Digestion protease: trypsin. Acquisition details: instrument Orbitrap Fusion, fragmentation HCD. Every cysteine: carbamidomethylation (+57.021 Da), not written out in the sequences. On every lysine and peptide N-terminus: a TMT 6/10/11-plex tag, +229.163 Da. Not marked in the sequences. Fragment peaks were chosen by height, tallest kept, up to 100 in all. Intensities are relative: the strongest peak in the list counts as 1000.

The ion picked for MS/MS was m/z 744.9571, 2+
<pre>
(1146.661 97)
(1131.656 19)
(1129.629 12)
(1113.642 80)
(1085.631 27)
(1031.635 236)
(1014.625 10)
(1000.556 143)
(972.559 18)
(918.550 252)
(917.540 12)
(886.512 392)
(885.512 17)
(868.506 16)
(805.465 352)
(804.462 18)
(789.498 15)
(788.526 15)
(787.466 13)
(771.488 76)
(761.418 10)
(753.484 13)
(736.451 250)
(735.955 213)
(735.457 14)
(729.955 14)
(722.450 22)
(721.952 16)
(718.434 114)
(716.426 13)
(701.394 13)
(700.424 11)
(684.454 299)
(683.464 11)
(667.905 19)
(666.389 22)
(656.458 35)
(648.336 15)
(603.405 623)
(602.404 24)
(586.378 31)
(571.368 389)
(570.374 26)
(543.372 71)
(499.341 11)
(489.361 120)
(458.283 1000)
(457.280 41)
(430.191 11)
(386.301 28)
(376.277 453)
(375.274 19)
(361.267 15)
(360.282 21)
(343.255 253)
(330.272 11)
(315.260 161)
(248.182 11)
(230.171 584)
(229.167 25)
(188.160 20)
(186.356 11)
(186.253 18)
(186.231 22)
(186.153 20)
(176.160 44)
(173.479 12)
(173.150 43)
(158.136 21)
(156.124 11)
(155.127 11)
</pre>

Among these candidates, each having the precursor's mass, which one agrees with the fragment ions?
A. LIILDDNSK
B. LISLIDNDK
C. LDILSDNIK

Candidate C. Matching b and y ions: 4 for A, 6 for B and 16 for C.

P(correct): 99%
Assigned peaks:
- 376.277: y1
- 489.361: y2
- 603.405: y3
- 718.434: y4
- 805.465: y5
- 918.550: y6
- 1031.635: y7
- 1146.661: y8
- 343.255: b1
- 458.283: b2
- 571.368: b3
- 684.454: b4
- 771.488: b5
- 886.512: b6
- 1000.556: b7
- 1113.642: b8
- 586.378: y3-NH3
- 700.424: y4-H2O
- 1129.629: y8-NH3
- 868.506: b6-H2O
- 315.260: a1
- 543.372: a3
- 656.458: a4
- 972.559: a7
- 735.955: precursor-H2O(2+)
- 736.451: precursor-NH3(2+)
- 230.171: tag ion